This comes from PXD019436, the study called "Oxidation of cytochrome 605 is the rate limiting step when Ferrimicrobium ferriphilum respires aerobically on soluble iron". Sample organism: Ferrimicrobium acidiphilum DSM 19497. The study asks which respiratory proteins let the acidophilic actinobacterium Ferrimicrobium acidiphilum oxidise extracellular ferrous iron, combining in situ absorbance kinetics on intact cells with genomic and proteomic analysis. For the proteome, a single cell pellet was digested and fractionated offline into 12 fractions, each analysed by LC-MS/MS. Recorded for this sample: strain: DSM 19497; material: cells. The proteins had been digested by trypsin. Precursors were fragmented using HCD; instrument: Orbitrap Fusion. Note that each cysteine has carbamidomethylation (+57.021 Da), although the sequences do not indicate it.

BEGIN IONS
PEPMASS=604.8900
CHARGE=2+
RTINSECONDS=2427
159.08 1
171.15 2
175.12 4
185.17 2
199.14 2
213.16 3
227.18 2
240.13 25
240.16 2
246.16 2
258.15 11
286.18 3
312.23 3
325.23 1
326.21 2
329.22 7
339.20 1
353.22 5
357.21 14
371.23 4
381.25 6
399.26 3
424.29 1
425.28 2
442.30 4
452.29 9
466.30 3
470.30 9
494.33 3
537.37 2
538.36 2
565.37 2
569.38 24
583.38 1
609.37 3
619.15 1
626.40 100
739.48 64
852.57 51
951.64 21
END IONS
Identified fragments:
y1 +R 175.12
y2 +A 246.16
y5 +PIL 569.38
y6 +G 626.40
y7 +L 739.48
y8 +L 852.57
y9 +V 951.64
b2 +AS 159.08
b3 +V 258.15
b4 +V 357.21
b5 +L 470.30
b6 +L 583.38
y6-NH3 609.37
b3-H2O 240.13
b4-H2O 339.20
b5-H2O 452.29
b6-H2O 565.37
a4 329.22
a5 442.30
int(VV-CO) 171.15
int(VL-CO) 185.17
int(VV) 199.14
int(VL) 213.16
int(LL) 227.18
int(SVV) 286.18
int(VVL) 312.23
int(LLGP) 381.25
int(SVVL) 399.26
Rank 1: ASVVLLGPILAR
Confidence: 99%
PTMs: none; Theoretical neutral mass: 1207.7652 Da; Error: +0.2 ppm; Intensity explained: 93%; Bond coverage: 8 of 11; Precursor neutral mass: 1207.765 Da